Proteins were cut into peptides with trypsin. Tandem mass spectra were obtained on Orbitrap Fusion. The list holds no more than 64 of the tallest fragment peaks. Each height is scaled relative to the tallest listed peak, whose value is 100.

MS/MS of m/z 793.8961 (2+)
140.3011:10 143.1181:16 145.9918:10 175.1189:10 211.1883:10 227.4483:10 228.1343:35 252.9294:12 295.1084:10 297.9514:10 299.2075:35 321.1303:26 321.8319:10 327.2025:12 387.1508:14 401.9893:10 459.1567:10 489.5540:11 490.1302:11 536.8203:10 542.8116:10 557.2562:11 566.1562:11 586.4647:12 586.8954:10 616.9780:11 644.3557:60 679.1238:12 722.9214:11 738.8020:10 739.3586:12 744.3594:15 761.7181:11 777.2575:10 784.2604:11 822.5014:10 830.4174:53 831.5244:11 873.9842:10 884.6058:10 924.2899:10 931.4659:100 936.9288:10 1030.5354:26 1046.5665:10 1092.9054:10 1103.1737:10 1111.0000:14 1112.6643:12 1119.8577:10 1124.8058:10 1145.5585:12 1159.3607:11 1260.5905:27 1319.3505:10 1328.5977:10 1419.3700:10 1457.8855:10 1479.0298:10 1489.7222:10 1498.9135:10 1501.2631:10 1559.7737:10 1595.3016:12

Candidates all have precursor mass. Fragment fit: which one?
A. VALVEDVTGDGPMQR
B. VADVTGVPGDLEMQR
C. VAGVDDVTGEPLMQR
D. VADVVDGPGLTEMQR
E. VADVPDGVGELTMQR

(C)
b and y ion matches: 2 for A, 2 for B, 11 for C, 3 for D and 2 for E.

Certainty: 0.99
Fragment annotation: 143.12 [a(2)], 175.12 [y(1)], 228.13 [b(3)], 299.21 [a(4)], 327.20 [b(4)], 387.15 [internal GVDD], 557.26 [b(6)], 644.36 [y(5)], 739.36 [b(8)-H2O], 744.36 [y(14)++], 830.42 [y(7)], 931.47 [y(8)], 1030.54 [y(9)], 1145.56 [y(10)], 1260.59 [y(11)]